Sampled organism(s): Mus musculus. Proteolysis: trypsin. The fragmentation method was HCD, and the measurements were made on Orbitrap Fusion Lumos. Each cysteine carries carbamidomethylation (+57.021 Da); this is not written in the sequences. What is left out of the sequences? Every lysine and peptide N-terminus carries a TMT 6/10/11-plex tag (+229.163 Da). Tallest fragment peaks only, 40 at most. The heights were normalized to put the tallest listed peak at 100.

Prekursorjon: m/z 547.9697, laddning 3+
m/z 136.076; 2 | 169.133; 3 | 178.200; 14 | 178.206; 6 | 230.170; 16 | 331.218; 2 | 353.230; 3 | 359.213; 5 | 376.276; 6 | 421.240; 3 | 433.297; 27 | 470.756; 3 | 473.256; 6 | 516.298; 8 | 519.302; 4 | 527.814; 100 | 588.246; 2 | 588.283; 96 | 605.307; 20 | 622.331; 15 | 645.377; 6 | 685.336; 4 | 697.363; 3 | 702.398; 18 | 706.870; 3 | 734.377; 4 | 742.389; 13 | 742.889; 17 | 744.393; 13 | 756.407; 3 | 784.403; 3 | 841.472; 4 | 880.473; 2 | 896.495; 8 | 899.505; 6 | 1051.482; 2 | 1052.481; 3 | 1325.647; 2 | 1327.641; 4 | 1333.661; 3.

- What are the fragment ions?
  cleaved tag at 230.170; a1 at 331.218; int PVR at 353.230; b1 at 359.213; y1 at 376.276; y6-NH3++ at 421.240; y2 at 433.297; b6++ at 470.756; b2 at 473.256; y8-NH3++ at 519.302; y8++ at 527.814; b3 at 588.283; b9++ at 605.307; int PVRGPD at 622.331; y4 at 645.377; b4 at 685.336; y5 at 702.398; a5 at 756.407; b5 at 784.403; y6-NH3 at 841.472

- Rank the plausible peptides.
  ENDPVRGPDGK
Confidence in the match: firm, 99%

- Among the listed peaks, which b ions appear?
  b1, b2, b3, b4, b5, b6 and b9.

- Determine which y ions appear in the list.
  y1, y2, y4, y5 and y8.

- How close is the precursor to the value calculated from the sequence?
  The theoretical value, m/z 547.9702, yields a relative error of -0.9 ppm.

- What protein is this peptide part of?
  Serine peptidase inhibitor, Kazal type 5 (Spink5, Q148R4), residues 577 to 587.